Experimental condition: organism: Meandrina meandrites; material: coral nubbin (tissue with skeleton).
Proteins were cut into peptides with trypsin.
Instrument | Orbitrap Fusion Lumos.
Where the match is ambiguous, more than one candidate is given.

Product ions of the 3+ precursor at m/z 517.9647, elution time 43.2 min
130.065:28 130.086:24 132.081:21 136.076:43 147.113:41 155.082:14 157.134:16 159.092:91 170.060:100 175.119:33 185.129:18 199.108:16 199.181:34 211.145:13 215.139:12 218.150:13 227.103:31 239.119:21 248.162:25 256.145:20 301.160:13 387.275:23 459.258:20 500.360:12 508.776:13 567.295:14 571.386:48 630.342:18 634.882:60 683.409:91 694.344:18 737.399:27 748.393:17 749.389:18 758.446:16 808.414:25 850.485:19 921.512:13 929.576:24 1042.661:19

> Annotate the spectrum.
147.113 y1, 248.162 y2, 571.386 y5, 929.576 y8, 1042.661 y9, 634.882 y11^2, 683.409 y12^2, 130.086 y1-NH3, 256.145 a2, 159.092 W immonium

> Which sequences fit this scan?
{"WPPEITEKPLLTK": "99%"}